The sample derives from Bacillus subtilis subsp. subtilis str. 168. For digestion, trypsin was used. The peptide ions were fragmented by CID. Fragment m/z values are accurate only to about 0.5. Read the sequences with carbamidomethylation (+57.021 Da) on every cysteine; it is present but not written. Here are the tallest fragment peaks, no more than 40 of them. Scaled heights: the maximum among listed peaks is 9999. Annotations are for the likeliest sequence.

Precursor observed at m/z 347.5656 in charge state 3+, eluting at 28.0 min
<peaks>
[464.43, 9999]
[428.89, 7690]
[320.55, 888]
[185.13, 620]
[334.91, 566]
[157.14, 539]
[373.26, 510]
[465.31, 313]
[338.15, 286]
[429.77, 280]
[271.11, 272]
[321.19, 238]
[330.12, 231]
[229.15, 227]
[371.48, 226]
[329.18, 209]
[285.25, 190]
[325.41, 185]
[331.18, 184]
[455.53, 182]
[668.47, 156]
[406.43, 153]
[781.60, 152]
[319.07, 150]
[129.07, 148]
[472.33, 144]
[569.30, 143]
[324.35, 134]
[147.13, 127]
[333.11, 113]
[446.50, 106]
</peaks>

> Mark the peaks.
- y3, 373.26
- y4, 472.33
- y6^2, 371.48
- y7^2, 428.89
- y8^2, 464.43
- b2, 185.13
- b6, 668.47
- b6^2, 334.91
- a2, 157.14

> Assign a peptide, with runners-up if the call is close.
LADRIVILK
Est. probability: 99%
Runners-up: none in contention

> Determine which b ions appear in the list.
b2 and b6.

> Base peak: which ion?
m/z 464.43 = y8^2; the last 8 residues (ADRIVILK), charge 2+.

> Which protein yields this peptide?
Choline transport ATP-binding protein OpuBA (opuBA, Q45460), residues 202 to 210; number of other genes with the same peptide: 1.